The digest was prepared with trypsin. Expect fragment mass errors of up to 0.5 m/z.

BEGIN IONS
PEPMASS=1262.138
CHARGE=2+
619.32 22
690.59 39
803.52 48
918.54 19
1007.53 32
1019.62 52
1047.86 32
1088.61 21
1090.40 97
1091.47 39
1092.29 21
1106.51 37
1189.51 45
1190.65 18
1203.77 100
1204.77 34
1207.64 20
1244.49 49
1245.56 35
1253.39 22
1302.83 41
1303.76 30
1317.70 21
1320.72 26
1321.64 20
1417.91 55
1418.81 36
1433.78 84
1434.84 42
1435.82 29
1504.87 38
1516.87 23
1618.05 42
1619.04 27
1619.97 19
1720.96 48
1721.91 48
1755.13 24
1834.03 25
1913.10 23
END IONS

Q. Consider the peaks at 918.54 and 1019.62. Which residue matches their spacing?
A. Measured gap 101.08 versus residue mass 101.05: a match to threonine (T).

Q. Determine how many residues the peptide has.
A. The peptide has 25 residues.

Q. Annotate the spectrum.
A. 619.32 y6; 690.59 y7; 803.52 y8; 918.54 y9; 1007.53 b10; 1019.62 y10; 1088.61 b11-18; 1090.40 y11; 1091.47 y11 iso1; 1106.51 b11; 1189.51 b24^2+ or b12-18; 1203.77 y12; 1204.77 y12 iso1; 1207.64 b12; 1253.39 p-18^2+; 1302.83 b13-18; 1303.76 b13-18 iso1; 1320.72 b13; 1321.64 b13 iso1; 1417.91 y14; 1418.81 y14 iso1; 1433.78 b14; 1434.84 b14 iso1; 1504.87 b15; 1516.87 y15; 1618.05 y16; 1619.04 y16 iso1; 1720.96 b17; 1721.91 b17 iso1; 1755.13 y17; 1834.03 b18; 1913.10 y19

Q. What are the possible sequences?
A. {"[Gln->pyro-Glu]-QAQTQAGTHTVTIIATDIAGNTAEK": 0.99}

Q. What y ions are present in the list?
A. y6, y7, y8, y9, y10, y11, y12, y14, y15, y16, y17 and y19.

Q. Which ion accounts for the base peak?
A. That peak, m/z 1203.77, is y12: the last 12 residues (IATDIAGNTAEK), charge 1+.

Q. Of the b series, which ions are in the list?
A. b10, b11, b12, b13, b14, b15, b17 and b18.

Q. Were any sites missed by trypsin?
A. Zero missed sites.